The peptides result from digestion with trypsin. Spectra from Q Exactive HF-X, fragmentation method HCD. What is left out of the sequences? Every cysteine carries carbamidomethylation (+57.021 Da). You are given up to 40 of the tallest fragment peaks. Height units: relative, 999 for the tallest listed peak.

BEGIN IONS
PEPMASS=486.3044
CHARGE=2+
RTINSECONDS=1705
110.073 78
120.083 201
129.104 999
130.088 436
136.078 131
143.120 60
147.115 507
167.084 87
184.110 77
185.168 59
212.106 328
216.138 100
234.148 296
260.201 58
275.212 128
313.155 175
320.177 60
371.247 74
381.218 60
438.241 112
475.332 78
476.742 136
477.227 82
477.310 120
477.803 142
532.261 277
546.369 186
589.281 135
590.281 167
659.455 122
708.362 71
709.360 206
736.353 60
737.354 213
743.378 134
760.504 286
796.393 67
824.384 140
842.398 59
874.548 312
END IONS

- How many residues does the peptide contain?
  9 residues.

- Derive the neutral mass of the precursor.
  With 1.00728 as the proton mass, (m/z − 1.00728) × 2 = 970.594 Da.

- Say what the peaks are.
  147.115 y1, 275.212 y2, 475.332 y4, 546.369 y5, 659.455 y6, 760.504 y7, 874.548 y8, 212.106 b2, 313.155 b3, 129.104 y1-H2O, 130.088 y1-NH3, 184.110 a2

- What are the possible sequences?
    PNTLASIKK - 0.99
Looks chimeric with: RYPDGFSK, 2+, precursor 485.25. Ions: 234.148 y2, 320.177 b2, 381.218 y3, 438.241 y4, 532.261 b4, 589.281 b5, 736.353 b6